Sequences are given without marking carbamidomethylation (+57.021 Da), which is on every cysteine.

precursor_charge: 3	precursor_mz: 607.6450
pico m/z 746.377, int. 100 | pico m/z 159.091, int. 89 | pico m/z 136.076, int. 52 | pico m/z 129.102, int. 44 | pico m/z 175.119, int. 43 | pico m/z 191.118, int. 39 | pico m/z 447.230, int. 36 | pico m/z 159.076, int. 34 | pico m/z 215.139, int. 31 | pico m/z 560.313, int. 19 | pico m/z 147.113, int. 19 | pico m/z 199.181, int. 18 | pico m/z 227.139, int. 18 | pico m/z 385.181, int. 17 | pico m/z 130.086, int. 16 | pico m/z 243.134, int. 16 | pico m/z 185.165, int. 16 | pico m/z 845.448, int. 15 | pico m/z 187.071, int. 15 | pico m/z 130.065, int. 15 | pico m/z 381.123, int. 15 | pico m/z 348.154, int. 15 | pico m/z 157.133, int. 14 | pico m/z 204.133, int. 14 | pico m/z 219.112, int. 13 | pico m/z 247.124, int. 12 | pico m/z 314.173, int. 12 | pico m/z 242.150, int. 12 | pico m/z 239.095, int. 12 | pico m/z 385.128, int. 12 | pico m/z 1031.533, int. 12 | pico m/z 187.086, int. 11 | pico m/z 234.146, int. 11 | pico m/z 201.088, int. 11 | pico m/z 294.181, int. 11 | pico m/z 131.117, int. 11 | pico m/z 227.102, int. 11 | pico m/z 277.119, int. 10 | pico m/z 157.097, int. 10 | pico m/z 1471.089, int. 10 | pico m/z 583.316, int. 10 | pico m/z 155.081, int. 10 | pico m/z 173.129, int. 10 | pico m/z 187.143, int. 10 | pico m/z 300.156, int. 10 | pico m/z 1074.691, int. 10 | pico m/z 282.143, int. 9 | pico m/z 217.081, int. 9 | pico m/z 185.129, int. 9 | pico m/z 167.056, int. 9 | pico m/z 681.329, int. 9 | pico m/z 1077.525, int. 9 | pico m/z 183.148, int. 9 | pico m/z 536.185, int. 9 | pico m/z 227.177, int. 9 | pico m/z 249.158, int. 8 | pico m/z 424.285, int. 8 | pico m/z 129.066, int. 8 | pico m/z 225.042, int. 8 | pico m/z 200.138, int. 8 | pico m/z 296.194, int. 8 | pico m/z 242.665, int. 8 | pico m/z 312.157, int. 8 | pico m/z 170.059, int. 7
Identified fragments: {"175.119": "y1 +R", "447.230": "y4 +TNG", "560.313": "y5 +L", "746.377": "y7 +GE", "845.448": "y8 +V", "1031.533": "y9 +W", "219.112": "b2 +AF", "348.154": "b3 +E", "191.118": "a2", "282.143": "internal-GEL-H2O", "300.156": "internal-GEL", "159.091": "Imm-W"}
Putative peptide: AFELELSWVGELTNGR
Estimated probability: 0.99
Mods: none | Chemical formula: C82H125N21O26 | Precursor mass error: +1.5 ppm | Share of listed intensity explained: 36% | Cleavages seen: 8 of 15 | Source protein: Proteasome subunit alpha type-3 (PSMA3, P25788) | Organism: Homo sapiens | Precursor neutral mass: 1819.913 Da

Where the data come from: Derived from Homo sapiens. Experimental condition: strain: RT-112; material: cultured cells; genotype: empty vector control; health: urothelial carcinoma; medium: DMEM GlutaMAX with 10% fetal calf serum. Protease for the digest: trypsin. Acquired on Q Exactive with HCD.